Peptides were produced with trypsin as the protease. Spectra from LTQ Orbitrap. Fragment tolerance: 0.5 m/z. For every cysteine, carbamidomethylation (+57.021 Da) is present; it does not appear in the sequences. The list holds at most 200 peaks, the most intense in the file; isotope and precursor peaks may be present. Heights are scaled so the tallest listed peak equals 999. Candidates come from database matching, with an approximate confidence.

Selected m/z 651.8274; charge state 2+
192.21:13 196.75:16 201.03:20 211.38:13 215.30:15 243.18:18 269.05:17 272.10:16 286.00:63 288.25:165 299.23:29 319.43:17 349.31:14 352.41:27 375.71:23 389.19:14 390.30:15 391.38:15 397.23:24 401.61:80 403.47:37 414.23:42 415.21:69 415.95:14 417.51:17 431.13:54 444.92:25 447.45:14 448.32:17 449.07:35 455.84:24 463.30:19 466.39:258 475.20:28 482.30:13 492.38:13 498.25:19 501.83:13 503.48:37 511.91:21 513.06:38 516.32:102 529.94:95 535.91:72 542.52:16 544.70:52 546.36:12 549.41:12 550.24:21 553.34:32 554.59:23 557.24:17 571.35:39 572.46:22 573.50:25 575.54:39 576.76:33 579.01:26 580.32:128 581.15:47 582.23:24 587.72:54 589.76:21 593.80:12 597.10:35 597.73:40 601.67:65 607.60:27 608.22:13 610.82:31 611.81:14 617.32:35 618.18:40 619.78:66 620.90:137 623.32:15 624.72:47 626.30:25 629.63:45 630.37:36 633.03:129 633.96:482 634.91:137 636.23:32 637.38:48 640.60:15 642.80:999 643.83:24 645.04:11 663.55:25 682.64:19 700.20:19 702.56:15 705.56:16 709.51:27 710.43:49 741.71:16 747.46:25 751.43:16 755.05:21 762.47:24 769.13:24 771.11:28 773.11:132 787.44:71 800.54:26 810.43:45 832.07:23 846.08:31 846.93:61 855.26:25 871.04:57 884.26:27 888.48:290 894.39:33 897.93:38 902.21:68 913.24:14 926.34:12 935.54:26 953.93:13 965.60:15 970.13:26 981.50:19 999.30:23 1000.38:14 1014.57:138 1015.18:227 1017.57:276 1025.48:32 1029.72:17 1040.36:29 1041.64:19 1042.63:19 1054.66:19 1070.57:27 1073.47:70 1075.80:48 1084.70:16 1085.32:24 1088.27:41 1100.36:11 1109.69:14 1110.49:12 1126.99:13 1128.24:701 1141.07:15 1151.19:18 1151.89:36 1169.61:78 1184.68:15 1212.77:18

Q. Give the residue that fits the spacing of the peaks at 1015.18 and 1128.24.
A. The match is leucine or isoleucine (L/I): gap 113.06, residue mass 113.08.

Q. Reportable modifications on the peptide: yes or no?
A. Yes, it has acetylation on the N-terminus.

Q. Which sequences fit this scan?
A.
* (ac)-TAAETQEELLR, confident

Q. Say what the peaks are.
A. 286.00 -> b3, 288.25 -> y2, 397.23 -> b4-H2O, 415.21 -> b4, 516.32 -> b5, 580.32 -> y10^2+, 626.30 -> b6-H2O, 642.80 -> parent-H2O^2+, 773.11 -> b7, 787.44 -> y6, 888.48 -> y7, 1015.18 -> b9, 1017.57 -> y8, 1070.57 -> y9-H2O, 1128.24 -> b10

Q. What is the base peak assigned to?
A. mz=642.80; ion=parent-H2O^2+; description=the whole peptide after loss of water

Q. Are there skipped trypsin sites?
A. Zero.

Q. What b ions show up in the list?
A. b3, b4, b5, b7, b9 and b10.

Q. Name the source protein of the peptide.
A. Nascent polypeptide associated complex alpha chain (Os01g0938900, Q7F347), residues 2 to 12.